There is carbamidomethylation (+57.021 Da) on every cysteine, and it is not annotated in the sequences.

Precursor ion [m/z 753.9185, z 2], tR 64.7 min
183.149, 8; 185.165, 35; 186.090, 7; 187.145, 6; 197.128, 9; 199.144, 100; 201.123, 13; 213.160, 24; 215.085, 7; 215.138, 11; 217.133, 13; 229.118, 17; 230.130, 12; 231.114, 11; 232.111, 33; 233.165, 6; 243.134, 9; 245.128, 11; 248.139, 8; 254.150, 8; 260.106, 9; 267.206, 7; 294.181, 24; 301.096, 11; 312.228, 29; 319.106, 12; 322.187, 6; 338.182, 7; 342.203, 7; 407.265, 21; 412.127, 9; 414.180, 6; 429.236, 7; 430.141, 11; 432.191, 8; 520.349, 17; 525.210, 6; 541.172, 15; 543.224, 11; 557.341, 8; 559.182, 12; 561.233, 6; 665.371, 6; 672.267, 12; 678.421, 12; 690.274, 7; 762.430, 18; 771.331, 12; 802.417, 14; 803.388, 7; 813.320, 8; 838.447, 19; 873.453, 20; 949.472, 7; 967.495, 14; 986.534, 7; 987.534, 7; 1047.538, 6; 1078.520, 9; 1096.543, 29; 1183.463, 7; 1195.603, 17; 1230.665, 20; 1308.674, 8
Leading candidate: VVIVEECGTLLFK (high, 99%)
Modifications: only the fixed ones
Elemental formula: C69H115N15O20S
Precursor mass error: +4.0 ppm
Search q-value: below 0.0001
Residues whose order the peaks leave open: G8-T9, F12-K13
Identified fragments:
  294.181 y2
  407.265 y3
  520.349 y4
  678.421 y6
  838.447 y7
  967.495 y8
  1096.543 y9
  1195.603 y10
  1308.674 y11
  199.144 b2
  312.228 b3
  949.472 y8-H2O
  1078.520 y9-H2O
  301.096 internal CGT-H2O
  319.106 internal CGT
  342.203 internal IVE
  432.191 internal CGTL

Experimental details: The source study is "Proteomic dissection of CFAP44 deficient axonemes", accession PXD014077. The sample material stems from Leishmania mexicana MHOM/GT/2001/U1103. Promastigotes extracted with 1% octylglucoside, then 1M NaCl; flagellar skeletons purified by sucrose gradient centrifugation; FASP tryptic digestion; LC-MS/MS on Q Exactive; label-free quantitation (SINQ). Experimental condition: strain: MHOM/GT/2001/U1103 Cas9 T7; material: flagellar skeletons (axonemes) of promastigotes; genotype: parental (Cas9 T7); extract: detergent- and salt-insoluble flagellar skeleton fraction. The protease used was trypsin. Mass spectrometer: Q Exactive. Fragmentation method: HCD.